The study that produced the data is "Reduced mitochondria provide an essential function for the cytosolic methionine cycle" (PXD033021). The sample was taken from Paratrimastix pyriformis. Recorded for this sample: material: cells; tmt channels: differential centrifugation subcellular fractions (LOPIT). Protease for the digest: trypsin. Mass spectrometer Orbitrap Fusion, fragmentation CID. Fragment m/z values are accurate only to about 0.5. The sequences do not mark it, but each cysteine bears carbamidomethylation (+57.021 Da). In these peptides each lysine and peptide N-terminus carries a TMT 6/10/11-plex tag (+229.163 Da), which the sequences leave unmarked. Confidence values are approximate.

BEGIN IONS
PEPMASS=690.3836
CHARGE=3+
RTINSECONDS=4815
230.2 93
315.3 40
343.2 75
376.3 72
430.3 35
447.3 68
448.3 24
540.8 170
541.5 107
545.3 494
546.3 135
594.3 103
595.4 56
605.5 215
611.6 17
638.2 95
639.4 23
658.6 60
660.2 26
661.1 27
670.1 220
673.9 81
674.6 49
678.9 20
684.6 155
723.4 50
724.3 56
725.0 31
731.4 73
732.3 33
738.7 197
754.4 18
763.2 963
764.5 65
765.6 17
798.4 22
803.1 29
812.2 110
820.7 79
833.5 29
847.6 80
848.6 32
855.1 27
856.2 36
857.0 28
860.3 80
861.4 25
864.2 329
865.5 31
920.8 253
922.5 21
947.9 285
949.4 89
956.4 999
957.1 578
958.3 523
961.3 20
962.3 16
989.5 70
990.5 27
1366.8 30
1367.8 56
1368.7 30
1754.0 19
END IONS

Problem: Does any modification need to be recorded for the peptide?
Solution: No, none to report.

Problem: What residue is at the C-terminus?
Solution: Lysine [K].

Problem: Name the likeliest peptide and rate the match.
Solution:
1. LSDGEEEKEFAK - 0.99

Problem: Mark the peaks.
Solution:
| m/z | ion |
|---|---|
| 376.3 | y1 +K |
| 447.3 | y2 +A |
| 594.3 | y3 +F |
| 723.4 | y4 +E |
| 540.8 | y5^2 +K |
| 605.5 | y6^2 +E |
| 670.1 | y7^2 +E |
| 763.2 | y9^2 +GE |
| 820.7 | y10^2 +D |
| 864.2 | y11^2 +S |
| 343.2 | b1 +L |
| 545.3 | b3 +SD |
| 731.4 | b5 +GE |
| 860.3 | b6 +E |
| 989.5 | b7 +E |
| 673.9 | b8^2 +K |
| 738.7 | b9^2 +E |
| 812.2 | b10^2 +F |
| 847.6 | b11^2 +A |
| 855.1 | y11-18^2 |
| 803.1 | b10-18^2 |
| 315.3 | a1 |
| 684.6 | precursor-18^3 |
| 448.3 | y2+i |
| 546.3 | b3+i |
| 732.3 | b5+i |
| 861.4 | b6+i |
| 990.5 | b7+i |

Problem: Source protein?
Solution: Palmitoyltransferase (PAPYR_3631, A0ABQ8UM32), residues 294 to 305.

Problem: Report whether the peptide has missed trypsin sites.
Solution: 1 altogether: after K8.

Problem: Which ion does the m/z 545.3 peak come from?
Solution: m/z 545.3, ion b3, the first 3 residues (LSD), charge 1+.

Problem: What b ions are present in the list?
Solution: b1, b3, b5, b6, b7, b8, b9, b10 and b11.